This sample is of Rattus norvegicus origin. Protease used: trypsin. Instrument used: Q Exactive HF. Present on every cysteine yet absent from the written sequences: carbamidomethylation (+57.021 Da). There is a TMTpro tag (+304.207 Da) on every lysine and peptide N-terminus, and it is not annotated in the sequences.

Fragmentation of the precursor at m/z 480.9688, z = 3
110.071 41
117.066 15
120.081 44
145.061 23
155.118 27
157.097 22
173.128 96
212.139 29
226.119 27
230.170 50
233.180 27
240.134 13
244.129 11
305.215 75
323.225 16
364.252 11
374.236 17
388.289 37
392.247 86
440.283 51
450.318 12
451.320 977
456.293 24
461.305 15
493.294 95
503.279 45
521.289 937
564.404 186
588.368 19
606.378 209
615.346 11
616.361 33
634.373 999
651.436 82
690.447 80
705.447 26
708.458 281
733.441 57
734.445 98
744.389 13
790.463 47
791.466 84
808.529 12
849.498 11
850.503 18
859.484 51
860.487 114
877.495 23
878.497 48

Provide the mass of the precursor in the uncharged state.
1439.885 Da, found by subtracting 1.00728 from the m/z and multiplying the difference by 3.

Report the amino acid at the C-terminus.
Lysine (K).

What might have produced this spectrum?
{"SEIVGSIK": "confident, 99%"}

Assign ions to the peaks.
int GS-CO = 117.07; int GS = 145.06; int VG = 157.10; int VGS-H2O = 226.12; int VGS = 244.13; tag ion = 305.22; a1+ = 364.25; b1+ = 392.25; y1+ = 451.32; a2+ = 493.29; b2-H2O+ = 503.28; b2+ = 521.29; y2+ = 564.40; a3+ = 606.38; b3-H2O+ = 616.36; b3+ = 634.37; y3+ = 651.44; y4-H2O+ = 690.45; a4+ = 705.45; y4+ = 708.46; b4+ = 733.44; b5+ = 790.46; a6+ = 849.50; b6-H2O+ = 859.48; b6+ = 877.50